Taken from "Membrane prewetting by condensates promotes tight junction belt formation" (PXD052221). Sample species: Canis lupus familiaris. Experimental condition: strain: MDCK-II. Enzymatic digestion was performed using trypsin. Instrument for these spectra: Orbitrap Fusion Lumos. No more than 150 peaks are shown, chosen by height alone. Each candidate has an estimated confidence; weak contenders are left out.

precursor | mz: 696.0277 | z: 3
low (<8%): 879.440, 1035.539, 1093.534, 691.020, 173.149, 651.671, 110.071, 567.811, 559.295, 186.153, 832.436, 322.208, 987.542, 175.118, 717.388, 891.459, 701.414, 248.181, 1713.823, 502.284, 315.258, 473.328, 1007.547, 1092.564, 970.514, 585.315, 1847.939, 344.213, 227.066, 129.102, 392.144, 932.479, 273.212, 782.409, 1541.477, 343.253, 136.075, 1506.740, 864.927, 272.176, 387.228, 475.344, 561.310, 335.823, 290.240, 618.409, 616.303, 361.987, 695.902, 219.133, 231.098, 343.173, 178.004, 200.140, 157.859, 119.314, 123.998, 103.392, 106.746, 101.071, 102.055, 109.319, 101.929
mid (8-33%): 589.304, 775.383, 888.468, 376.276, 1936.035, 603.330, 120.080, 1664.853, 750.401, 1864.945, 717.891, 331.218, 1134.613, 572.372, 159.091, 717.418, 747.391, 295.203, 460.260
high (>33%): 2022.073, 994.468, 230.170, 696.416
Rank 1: (tmt)-ETEWLFGM(ox)EEGRK(tmt)
P(correct): 90%
Could also be: (tmt)-TEEWLFGM(ox)EEGRK(tmt) [10%]
These differ by one swap of neighbours.
Formula: C87[13C]8H146N20[15N]2O28S | Source protein: eEF1A lysine and N-terminal methyltransferase (METTL13, A0A8C0LX50) | Order not fixed by the main ion series: E1-T2, M8-E10, G11-R12
Matched peaks under the best match:
- 376.276: y_1
- 295.203: y_3++
- 460.260: b_2
- 589.304: b_3
- 775.383: b_4
- 888.468: b_5
- 1035.539: b_6
- 1092.564: b_7
- 572.372: y_3-NH3
- 701.414: y_4-NH3
- 987.542: y_7-CH4SO
- 1134.613: y_8-CH4SO
- 331.218: a_1
- 561.310: a_3
- 747.391: a_4
- 1007.547: a_6
- 343.173: int EGR
- 102.055: imm(E)
- 120.080: imm(F)
- 159.091: imm(W)
- 230.170: tag ion